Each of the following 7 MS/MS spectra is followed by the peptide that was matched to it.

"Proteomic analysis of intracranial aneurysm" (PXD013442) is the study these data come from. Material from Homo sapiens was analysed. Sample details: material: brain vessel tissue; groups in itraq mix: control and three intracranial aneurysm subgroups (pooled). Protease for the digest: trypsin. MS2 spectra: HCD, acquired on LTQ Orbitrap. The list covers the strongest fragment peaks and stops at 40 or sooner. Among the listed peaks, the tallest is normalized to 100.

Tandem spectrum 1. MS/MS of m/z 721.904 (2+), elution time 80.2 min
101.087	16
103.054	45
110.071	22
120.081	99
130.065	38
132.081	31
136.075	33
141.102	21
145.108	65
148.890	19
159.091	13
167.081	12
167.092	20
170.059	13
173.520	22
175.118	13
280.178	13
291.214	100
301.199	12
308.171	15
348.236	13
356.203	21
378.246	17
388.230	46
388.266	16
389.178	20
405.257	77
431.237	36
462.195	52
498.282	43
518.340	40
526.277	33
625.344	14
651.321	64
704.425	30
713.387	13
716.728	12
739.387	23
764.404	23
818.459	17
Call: (+144.10)-YAFVNWINK(+144.10) - 99%
Modified residues: an iTRAQ 4-plex tag on the N-terminus and an iTRAQ 4-plex tag on K9; Chemical formula: C65[13C]6H103N15[15N]2O15; Calculated mass: 1441.7962 Da
Peak annotations:
- y1, 291.214
- y2, 405.257
- y3, 518.340
- y4, 704.425
- y5, 818.459
- b1, 308.171
- b3, 526.277
- b4, 625.344
- b5, 739.387
- y2-NH3, 388.230
- a1, 280.178
- a3, 498.282
- parent-NH3++, 713.387
- Imm-F, 120.081
- Imm-Y, 136.075
- Imm-W, 159.091
- tag ion, 145.108

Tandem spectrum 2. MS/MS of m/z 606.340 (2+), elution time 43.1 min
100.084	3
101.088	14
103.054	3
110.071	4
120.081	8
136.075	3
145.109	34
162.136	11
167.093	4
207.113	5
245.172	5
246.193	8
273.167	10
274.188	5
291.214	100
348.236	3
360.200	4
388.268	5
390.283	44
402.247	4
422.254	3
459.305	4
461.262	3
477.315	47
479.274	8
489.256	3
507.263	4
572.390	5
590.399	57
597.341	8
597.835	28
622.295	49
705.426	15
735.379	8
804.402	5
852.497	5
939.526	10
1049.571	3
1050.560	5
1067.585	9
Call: (+144.10)-QSFDLSVK(+144.10) - 90%
Modified residues: an iTRAQ 4-plex tag on the N-terminus and an iTRAQ 4-plex tag on K8; Chemical formula: C49[13C]6H90N12[15N]2O16; Calculated mass: 1210.6801 Da; Protein match: Apolipoprotein B-100 (APOB, P04114)
Peak annotations:
- y1, 291.214
- y2, 390.283
- y3, 477.315
- y4, 590.399
- y5, 705.426
- y6, 852.497
- y7, 939.526
- b1, 273.167
- b2, 360.200
- b3, 507.263
- b4, 622.295
- b5, 735.379
- y1-NH3, 274.188
- y3-H2O, 459.305
- y4-H2O, 572.390
- y7-H2O++, 461.262
- b3-H2O, 489.256
- b6-H2O, 804.402
- a1, 245.172
- a3, 479.274
- parent-H2O++, 597.341
- parent-NH3++, 597.835
- Imm-F, 120.081
- tag ion, 145.109

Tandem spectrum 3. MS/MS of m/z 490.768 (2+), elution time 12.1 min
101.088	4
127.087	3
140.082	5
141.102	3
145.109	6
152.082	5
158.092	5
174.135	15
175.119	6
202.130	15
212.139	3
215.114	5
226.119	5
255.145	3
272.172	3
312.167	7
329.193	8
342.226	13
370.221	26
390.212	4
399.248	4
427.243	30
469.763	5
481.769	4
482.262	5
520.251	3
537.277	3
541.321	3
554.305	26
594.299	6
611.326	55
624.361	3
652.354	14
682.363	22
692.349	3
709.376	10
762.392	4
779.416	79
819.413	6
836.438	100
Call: (+144.10)-GPAGPQGPR - 90%
Modified residues: an iTRAQ 4-plex tag on the N-terminus; Chemical formula: C39[13C]3H69N14[15N]O12; Calculated mass: 979.5321 Da; Protein match: Collagen alpha-1(I) chain (COL1A1, P02452)
Peak annotations:
- y1, 175.119
- y2, 272.172
- y3, 329.193
- y5, 554.305
- y6, 611.326
- y7, 682.363
- y8, 779.416
- y8++, 390.212
- b1, 202.130
- b3, 370.221
- b4, 427.243
- b6, 652.354
- b7, 709.376
- y1-NH3, 158.092
- y2-NH3, 255.145
- y3-NH3, 312.167
- y5-NH3, 537.277
- y6-NH3, 594.299
- y8-NH3, 762.392
- b7-NH3, 692.349
- a1, 174.135
- a3, 342.226
- a4, 399.248
- a6, 624.361
- parent-H2O++, 481.769
- parent-NH3++, 482.262
- int. PQ, 226.119
- tag ion, 145.109

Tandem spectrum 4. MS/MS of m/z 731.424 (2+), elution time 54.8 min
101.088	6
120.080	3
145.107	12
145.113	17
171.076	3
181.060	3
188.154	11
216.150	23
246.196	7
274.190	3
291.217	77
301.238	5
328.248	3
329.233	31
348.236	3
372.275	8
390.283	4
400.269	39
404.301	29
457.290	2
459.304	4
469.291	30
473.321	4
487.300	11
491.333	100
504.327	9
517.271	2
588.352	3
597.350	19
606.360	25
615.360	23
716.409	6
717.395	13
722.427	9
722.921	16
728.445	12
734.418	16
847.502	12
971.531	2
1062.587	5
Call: (+144.10)-ALASQLQDSLK(+144.10) - 99%
Modified residues: an iTRAQ 4-plex tag on the N-terminus and an iTRAQ 4-plex tag on K11; Chemical formula: C58[13C]6H112N16[15N]2O20; Calculated mass: 1460.8442 Da; Protein match: Vinculin (VCL, P18206)
Peak annotations:
- y1, 291.217
- y2, 404.301
- y3, 491.333
- y4, 606.360
- y5, 734.418
- y6, 847.502
- y8, 1062.587
- b1, 216.150
- b2, 329.233
- b3, 400.269
- b4, 487.300
- b5, 615.360
- b6, 728.445
- b8, 971.531
- y1-NH3, 274.190
- y3-H2O, 473.321
- y4-H2O, 588.352
- y5-H2O, 716.409
- y5-NH3, 717.395
- b4-H2O, 469.291
- b5-H2O, 597.350
- a1, 188.154
- a2, 301.238
- a3, 372.275
- a4, 459.304
- parent-H2O++, 722.427
- parent-NH3++, 722.921

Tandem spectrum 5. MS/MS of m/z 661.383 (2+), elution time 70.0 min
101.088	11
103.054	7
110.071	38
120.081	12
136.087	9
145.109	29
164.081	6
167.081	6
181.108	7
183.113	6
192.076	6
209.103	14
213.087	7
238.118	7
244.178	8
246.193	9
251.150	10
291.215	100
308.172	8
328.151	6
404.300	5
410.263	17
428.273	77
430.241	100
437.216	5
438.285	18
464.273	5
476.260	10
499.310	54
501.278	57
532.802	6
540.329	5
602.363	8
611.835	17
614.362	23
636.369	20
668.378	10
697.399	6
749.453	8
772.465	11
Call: (+144.10)-YELGSGLAVLR - 90%
Modified residues: an iTRAQ 4-plex tag on the N-terminus; Chemical formula: C57[13C]3H100N15[15N]O17; Calculated mass: 1320.7523 Da; Protein match: Basement membrane-specific heparan sulfate proteoglycan core protein (HSPG2, P98160)
Peak annotations:
- y8, 772.465
- b1, 308.172
- b2, 437.216
- tag ion, 145.109

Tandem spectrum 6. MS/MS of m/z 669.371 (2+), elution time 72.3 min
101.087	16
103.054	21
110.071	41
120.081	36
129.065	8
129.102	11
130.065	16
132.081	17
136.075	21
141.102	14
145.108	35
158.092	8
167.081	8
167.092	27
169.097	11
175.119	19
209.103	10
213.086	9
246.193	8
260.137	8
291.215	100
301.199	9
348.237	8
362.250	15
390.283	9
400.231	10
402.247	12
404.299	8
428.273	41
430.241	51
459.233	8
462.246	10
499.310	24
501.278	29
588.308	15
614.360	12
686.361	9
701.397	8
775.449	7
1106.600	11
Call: (+144.10)-SPAYTLVWTR - 90%
Modified residues: an iTRAQ 4-plex tag on the N-terminus; Chemical formula: C60[13C]3H96N15[15N]O16; Calculated mass: 1336.7261 Da; Protein match: Basement membrane-specific heparan sulfate proteoglycan core protein (HSPG2, P98160)
Peak annotations:
- y1, 175.119
- y3, 462.246
- y6, 775.449
- y9, 1106.600
- b3, 400.231
- y1-NH3, 158.092
- a2, 301.199
- Imm-Y, 136.075
- tag ion, 145.108

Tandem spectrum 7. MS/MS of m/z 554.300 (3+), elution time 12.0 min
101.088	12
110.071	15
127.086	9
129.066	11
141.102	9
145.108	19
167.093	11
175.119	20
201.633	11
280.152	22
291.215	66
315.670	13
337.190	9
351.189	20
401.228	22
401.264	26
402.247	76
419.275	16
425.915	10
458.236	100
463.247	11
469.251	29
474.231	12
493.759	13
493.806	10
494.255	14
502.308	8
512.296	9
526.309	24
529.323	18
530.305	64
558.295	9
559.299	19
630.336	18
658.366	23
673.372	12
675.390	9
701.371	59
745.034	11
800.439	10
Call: (+144.10)-REEAAVDAQQQK(+144.10) - 99%
Modified residues: an iTRAQ 4-plex tag on the N-terminus and an iTRAQ 4-plex tag on K12; Chemical formula: C63[13C]6H117N21[15N]2O24; Calculated mass: 1659.8784 Da; Protein match: Plectin (PLEC, Q15149)
Peak annotations:
- y1, 291.215
- y2, 419.275
- y4, 675.390
- b3, 559.299
- b3++, 280.152
- b4, 630.336
- b4++, 315.670
- b5, 701.371
- b5++, 351.189
- b6, 800.439
- b7++, 458.236
- b8++, 493.759
- y2-H2O, 401.264
- y2-NH3, 402.247
- y3-H2O, 529.323
- y3-NH3, 530.305
- y4-NH3, 658.366
- a5, 673.372
- tag ion, 145.108